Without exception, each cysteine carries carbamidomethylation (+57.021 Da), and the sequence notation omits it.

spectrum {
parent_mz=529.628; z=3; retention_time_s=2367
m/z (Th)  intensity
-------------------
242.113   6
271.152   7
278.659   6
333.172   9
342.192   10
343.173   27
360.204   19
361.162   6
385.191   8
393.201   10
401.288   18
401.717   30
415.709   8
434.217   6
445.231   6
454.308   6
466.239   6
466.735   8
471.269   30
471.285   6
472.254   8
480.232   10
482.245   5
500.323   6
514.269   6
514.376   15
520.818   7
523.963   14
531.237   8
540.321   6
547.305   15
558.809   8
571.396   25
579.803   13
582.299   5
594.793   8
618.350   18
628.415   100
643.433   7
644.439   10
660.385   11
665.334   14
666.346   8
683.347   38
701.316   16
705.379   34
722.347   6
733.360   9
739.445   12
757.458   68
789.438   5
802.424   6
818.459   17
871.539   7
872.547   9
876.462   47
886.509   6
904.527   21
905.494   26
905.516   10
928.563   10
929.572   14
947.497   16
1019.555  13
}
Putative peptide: RGEKPDFEGGLIIR (very strong)
Calculated mass: 1585.8576 Da; Bond coverage: 9 of 13; Precursor neutral mass: 1585.862 Da; Order not fixed by the main ion series: R1-E3, I12-R14
Ion assignments:
ion	m/z
y3	401.288
y4	514.376
y5	571.396
y6	628.415
y7	757.458
y8	904.527
y9	1019.555
y10++	558.809
b3	343.173
b4	471.269
b6	683.347
b7++	415.709
b8++	480.232
y7-H2O	739.445
y8-H2O	886.509
b6-H2O	665.334
b6-H2O++	333.172

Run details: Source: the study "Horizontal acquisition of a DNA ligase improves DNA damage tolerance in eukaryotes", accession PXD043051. Sample species: Adineta vaga. Sample details: material: whole animal soluble protein extract. Digested with trypsin. The instrument in this experiment was timsTOF Pro.